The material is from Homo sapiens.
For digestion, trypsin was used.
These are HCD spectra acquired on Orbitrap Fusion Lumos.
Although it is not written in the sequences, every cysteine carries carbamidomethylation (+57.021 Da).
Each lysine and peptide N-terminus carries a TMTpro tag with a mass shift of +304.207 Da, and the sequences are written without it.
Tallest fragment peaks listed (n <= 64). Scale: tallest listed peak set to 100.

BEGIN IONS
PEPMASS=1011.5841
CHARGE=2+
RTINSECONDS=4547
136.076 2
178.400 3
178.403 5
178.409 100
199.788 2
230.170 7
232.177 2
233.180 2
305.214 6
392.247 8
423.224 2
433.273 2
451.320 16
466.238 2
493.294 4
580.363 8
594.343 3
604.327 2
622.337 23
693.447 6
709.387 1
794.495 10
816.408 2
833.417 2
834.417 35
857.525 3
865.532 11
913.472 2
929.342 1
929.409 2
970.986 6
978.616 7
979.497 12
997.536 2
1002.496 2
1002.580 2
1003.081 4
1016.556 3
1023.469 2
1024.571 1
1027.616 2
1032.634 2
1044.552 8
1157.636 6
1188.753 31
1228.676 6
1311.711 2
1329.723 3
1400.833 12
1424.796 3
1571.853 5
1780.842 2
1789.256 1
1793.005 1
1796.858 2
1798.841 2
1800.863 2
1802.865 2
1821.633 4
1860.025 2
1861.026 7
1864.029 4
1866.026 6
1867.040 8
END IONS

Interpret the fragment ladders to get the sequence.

Converting the precursor at m/z 1011.5841 (2+) to neutral mass gives 2021.154 Da.

In the y series, reading runs from the C-terminus and begins at water plus a proton (19.018):
y1 451.320: +432.302 = K(+304.21)
y2 580.363: +129.043 = E
y3 693.447: +113.084 = L/I
y4 794.495: +101.048 = T
y5 865.532: +71.037 = A
y6 978.616: +113.084 = L/I
y8 1188.753: +210.137 = possibly L/I + P (order not shown)
y10 1400.833: +212.080 = possibly D + P (order not shown)
How far from the last y ion to MH+? 621.33 = possibly M + W, after taking off the terminal +304.21 (order not shown)

The b-ion series, read from the N-terminus, with a start of 1.007 (one proton):
b1 392.247: +391.240 = S with the terminal +304.21
b2 493.294: +101.047 = T
b3 622.337: +129.043 = E
b5 834.417: +212.080 = possibly D + P (order not shown)
b7 1044.552: +210.135 = possibly L/I + P (order not shown)
b8 1157.636: +113.084 = L/I
b9 1228.676: +71.040 = A
b10 1329.723: +101.047 = T
b12 1571.853: +242.130 = possibly E + L/I (order not shown)
Final b -> MH+ less water: 432.30 = K(+304.21)

Combined: STE[212.080 Da][210.135 Da]LATLEK. These steps give only the mass of each gap. Each L may be isoleucine.

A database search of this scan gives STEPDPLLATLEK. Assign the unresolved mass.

212.080 = PD (calculated 212.080)
210.135 = PL (calculated 210.137)
Peptide mass: 2021.154 Da (calculated).

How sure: 0.99
Annotated peaks:
305.214	tag ion
392.247	b1
423.224	internal PDPL
451.320	y1
493.294	b2
580.363	y2
594.343	a3
604.327	b3-H2O
622.337	b3
693.447	y3
794.495	y4
816.408	b5-H2O
834.417	b5
865.532	y5
978.616	y6
1002.580	p-H2O++
1003.081	p-NH3++
1016.556	a7
1044.552	b7
1157.636	b8
1188.753	y8
1228.676	b9
1311.711	b10-H2O
1329.723	b10
1400.833	y10
1424.796	b11-H2O
1571.853	b12